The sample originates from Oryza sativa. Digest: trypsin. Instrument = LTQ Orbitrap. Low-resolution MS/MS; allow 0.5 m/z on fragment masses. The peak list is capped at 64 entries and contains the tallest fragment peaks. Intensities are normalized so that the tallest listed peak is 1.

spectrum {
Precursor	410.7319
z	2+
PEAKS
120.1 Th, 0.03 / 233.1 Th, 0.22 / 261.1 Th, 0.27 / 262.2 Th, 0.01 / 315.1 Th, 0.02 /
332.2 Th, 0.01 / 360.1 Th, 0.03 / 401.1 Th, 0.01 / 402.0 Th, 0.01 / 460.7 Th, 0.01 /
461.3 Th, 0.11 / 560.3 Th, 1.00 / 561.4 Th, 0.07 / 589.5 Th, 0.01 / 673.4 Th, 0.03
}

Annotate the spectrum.
461.3 -> y4+ | 560.3 -> y5+ | 673.4 -> y6+ | 360.1 -> b3+ | 233.1 -> a2+ | 261.1 -> y2+ or b2+ | 561.4 -> y5+ 13C

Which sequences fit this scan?
  FLVEANK, 0.99